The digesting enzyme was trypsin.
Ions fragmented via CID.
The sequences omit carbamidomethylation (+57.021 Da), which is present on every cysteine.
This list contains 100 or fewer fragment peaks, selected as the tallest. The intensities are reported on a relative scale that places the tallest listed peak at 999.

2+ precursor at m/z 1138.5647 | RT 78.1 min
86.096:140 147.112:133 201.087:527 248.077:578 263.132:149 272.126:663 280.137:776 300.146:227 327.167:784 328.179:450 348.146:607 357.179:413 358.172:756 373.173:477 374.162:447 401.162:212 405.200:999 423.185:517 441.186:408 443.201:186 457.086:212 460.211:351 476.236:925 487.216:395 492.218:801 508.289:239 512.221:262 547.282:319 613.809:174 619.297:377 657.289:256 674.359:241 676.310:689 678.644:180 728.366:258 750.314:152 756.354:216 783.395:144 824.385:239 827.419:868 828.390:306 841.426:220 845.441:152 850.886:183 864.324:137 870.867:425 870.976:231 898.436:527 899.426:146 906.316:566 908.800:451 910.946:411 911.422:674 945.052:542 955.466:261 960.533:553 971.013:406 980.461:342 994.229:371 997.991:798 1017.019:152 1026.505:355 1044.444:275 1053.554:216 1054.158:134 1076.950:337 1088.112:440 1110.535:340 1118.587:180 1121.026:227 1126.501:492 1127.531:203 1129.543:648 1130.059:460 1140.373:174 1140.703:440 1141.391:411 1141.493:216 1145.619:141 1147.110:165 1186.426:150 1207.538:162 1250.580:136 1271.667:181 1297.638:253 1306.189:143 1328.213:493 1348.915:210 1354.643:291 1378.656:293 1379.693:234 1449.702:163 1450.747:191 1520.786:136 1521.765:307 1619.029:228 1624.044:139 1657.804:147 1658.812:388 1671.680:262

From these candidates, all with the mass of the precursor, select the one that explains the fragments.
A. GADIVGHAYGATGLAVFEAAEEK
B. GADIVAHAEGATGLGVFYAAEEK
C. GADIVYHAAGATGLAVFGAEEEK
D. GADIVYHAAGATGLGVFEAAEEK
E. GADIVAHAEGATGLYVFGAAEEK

D
The counts of b and y ions that match are 8 for A, 7 for B, 16 for C, 19 for D and 7 for E.

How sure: firm
Fragment annotation: imm. L/I = 86.10, y1 = 147.11, int. EAA = 272.13, b4 = 357.18, y3 = 405.20, int. YHAA = 443.20, y4 = 476.24, y5 = 547.28, b6 = 619.30, y6 = 676.31, b7 = 756.35, b8 = 827.42, b9 = 898.44, y18^2 = 910.95, b10 = 955.47, y20^2 = 1017.02, b11 = 1026.51, b12 = 1127.53, precursor-18^2 = 1129.54, precursor-17^2 = 1130.06, b14 = 1297.64, y15 = 1449.70, y16 = 1520.79, y17 = 1657.80